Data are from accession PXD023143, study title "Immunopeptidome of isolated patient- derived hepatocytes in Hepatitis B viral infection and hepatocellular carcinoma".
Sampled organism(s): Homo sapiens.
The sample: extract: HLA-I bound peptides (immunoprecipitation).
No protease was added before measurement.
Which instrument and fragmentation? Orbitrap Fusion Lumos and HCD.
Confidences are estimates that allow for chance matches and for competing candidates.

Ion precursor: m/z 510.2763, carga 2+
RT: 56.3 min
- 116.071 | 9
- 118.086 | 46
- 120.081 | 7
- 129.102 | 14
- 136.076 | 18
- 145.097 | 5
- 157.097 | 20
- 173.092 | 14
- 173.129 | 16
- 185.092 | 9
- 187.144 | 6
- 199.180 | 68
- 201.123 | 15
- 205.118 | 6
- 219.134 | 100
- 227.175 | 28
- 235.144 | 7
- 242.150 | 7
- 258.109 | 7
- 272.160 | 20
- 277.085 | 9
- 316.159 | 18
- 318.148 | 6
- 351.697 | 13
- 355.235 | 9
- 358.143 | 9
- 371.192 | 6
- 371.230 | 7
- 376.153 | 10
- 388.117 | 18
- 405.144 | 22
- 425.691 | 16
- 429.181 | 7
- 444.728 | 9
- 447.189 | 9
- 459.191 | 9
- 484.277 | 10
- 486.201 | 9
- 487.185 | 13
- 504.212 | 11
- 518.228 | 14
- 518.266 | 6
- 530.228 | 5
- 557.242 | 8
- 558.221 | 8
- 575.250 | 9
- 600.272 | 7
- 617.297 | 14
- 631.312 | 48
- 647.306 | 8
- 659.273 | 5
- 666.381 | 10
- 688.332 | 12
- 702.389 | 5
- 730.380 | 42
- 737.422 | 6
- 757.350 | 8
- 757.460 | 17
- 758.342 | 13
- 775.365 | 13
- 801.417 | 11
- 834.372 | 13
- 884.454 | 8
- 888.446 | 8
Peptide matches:
* ILQEM(+15.99)VATV, probability 99%
Modifications: oxidation on M5
Elemental formula: C44H78N10O15S
Calculated mass: 1018.5369 Da
Precursor mass error: +1.1 ppm
Intensity explained: 64%
Cleavages seen: 7 of 8
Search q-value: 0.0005
From protein: Glycerol-3-phosphate acyltransferase 1, mitochondrial (GPAM, Q9HCL2)
Taxon: Homo sapiens
Observed mass: 1018.538 Da
Order not fixed by the main ion series: none
Assigned peaks:
118.086	y1
145.097	int(AT-CO)
173.092	int(AT)
199.180	a2
201.123	y2-H2O
219.134	y2
227.175	b2
242.150	int(LQ)
258.109	int(QE)
272.160	y3-H2O
277.085	int(EM(+15.99))
318.148	int(M(+15.99)VA)
355.235	b3
358.143	int(EM(+15.99)V-H2O)
371.192	int(LQE)
371.230	y4-H2O
376.153	int(EM(+15.99)V)
405.144	int(QEM(+15.99))
447.189	int(EM(+15.99)VA)
484.277	b4
504.212	int(QEM(+15.99)V)
518.228	int(LQEM(+15.99))
518.266	y5-H2O
631.312	b5
647.306	y6-H2O
666.381	b6-CH4SO
702.389	a6
730.380	b6
737.422	b7-CH4SO
775.365	y7-H2O
801.417	b7
884.454	b8-H2O
888.446	y8-H2O